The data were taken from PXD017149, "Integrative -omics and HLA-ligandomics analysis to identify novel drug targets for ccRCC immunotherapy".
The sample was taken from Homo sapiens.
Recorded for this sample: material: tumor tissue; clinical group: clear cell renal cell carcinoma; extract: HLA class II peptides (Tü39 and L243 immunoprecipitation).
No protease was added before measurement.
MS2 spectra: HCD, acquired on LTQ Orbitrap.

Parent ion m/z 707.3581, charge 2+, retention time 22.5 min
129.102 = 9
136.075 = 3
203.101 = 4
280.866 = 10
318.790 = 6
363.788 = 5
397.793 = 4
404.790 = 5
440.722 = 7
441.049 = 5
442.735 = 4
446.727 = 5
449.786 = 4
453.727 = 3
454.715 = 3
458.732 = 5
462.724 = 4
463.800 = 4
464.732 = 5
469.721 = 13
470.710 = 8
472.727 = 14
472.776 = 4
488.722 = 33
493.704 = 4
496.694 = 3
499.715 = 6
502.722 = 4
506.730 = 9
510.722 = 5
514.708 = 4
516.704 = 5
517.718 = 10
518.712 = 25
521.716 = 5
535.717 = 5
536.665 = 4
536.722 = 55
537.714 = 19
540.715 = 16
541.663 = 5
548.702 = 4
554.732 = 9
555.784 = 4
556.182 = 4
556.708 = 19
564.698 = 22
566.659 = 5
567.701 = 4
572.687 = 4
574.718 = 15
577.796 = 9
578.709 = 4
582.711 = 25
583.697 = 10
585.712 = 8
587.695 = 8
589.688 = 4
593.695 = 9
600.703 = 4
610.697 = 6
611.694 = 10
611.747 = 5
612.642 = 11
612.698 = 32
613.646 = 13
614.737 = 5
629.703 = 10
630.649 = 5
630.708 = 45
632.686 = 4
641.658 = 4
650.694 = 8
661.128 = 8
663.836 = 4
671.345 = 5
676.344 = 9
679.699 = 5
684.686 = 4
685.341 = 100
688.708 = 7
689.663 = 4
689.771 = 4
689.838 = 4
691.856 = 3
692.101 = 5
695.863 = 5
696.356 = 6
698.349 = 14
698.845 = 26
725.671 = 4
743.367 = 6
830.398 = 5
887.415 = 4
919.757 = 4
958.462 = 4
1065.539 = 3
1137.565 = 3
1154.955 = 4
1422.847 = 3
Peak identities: 203.101 y2, 671.345 y7, 887.415 y9, 958.462 y10, 743.367 b7, 830.398 b8, 577.796 b11++, 1137.565 b11-NH3, 698.349 precursor-H2O++, 698.845 precursor-NH3++
Top hit: TPTRASESPARGPS
Assignment confidence: very likely, 90%
Formula: C57H96N20O22
Precursor error: +0.6 ppm
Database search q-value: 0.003
Organism: Homo sapiens
Measured neutral mass: 1412.702 Da
Stretches of unproven order: T1-R4, S6-E7, P9-R11, P13-S14